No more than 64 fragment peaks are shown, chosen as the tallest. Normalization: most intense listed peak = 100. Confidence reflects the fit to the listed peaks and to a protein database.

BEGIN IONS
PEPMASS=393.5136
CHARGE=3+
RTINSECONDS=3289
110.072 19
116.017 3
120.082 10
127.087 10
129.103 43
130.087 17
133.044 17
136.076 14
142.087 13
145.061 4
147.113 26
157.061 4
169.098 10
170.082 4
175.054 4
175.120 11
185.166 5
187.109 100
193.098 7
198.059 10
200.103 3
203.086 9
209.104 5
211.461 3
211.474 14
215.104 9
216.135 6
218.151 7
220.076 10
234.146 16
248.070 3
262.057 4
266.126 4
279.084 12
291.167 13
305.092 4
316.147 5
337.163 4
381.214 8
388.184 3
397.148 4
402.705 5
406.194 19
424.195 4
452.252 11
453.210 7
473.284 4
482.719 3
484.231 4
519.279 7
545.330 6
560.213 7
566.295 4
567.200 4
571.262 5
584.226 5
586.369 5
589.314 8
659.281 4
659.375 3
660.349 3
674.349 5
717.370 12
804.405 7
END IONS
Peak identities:
147.113,y1
234.146,y2
381.214,y3
452.252,y4
589.314,y5
660.349,y6
717.370,y7
804.405,y8
402.705,y8(2+)
482.719,y9(2+)
215.104,b2
129.103,y1-H2O
130.087,y1-NH3
216.135,y2-H2O
187.109,a2
145.061,int. SG
209.104,int. AH
220.076,int. C[Carbamidomethyl]S-CO
248.070,int. C[Carbamidomethyl]S
266.126,int. GAH
305.092,int. C[Carbamidomethyl]SG
337.163,int. GAHA
110.072,immonium H
120.082,immonium F
133.044,immonium C(cam)
Candidate: DVC[Carbamidomethyl]SGAHAFSK
Match confidence: 0.99
PTMs: carbamidomethylation on C3
Precursor error: +0.3 ppm
Backbone bonds with an ion: 9 of 10
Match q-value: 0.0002
Measured neutral mass: 1177.519 Da
Order taken from the database: D1-V2

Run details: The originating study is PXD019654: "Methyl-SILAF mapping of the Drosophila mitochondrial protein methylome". Sampled organism(s): Drosophila melanogaster. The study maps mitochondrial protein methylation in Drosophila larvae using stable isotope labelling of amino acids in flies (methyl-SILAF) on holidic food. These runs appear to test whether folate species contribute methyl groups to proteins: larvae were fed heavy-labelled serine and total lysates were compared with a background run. Proteins were digested with trypsin. How were the ions fragmented? By HCD.